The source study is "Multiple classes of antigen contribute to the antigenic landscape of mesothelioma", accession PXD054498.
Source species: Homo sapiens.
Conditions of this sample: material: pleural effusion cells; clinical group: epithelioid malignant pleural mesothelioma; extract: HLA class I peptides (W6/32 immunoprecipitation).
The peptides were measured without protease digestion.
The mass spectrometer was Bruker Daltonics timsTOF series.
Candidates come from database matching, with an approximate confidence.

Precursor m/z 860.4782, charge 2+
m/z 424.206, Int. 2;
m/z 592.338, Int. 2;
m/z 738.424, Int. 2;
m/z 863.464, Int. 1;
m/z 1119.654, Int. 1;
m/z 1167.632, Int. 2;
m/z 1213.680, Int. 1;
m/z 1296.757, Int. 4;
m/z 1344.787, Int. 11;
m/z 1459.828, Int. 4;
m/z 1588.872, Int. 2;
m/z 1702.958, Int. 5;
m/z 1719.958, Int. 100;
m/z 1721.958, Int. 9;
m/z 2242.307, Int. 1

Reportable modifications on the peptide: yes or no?
Negative.

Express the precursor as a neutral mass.
1718.942 Da, which is the difference m/z − 1.00728 multiplied by 2.

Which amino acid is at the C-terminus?
Leucine or isoleucine, written L/I.

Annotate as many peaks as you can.
424.206 → y3
592.338 → b10++
738.424 → y12++
1119.654 → y9
1296.757 → b11
1344.787 → y11
1459.828 → b12
1588.872 → b13
1719.958 → p

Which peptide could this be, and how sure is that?
MLMPKKNRIAIYEL
Chance of being right: 0.99

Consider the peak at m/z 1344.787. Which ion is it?
m/z: 1344.787 | Ion: y11 | Description: the last 11 residues (PKKNRIAIYEL), charge 1+

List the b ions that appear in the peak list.
b10, b11, b12 and b13.

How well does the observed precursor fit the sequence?
Taking 860.4861 as the calculated m/z, the error equals -9.1 ppm.

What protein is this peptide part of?
Small ribosomal subunit protein eS10 (RPS10, P46783), residues 1 to 14.